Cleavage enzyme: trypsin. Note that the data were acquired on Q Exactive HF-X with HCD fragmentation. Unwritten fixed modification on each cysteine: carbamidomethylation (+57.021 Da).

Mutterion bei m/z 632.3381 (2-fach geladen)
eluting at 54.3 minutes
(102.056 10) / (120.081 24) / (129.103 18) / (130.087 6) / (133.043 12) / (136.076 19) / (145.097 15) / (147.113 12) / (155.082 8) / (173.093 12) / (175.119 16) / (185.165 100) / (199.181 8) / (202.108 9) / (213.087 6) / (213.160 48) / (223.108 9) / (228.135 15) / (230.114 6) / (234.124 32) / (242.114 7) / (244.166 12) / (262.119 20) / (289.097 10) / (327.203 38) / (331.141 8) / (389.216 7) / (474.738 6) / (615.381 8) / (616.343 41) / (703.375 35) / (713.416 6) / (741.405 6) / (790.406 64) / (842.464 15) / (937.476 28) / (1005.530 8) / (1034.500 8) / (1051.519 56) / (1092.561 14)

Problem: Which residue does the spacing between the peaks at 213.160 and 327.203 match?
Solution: The spacing of 114.043 matches asparagine (N), whose residue mass is 114.043.

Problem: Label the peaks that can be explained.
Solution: 185.165 (a2), 790.406 (y8), 1051.519 (y10), 213.160 (b2), 616.343 (y6), 327.203 (b3), 703.375 (y7), 234.124 (internal NF-CO), 937.476 (y9), 120.081 (immonium F), 262.119 (internal NF), 175.119 (y1), 228.135 (internal IN), 1034.500 (y10-NH3)

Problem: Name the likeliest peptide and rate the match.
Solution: VINFSSPSSLGR [99%]

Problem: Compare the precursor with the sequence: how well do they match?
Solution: m/z calculated: 632.3382. Resulting error: -0.2 ppm.

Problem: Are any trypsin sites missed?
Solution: Zero missed sites.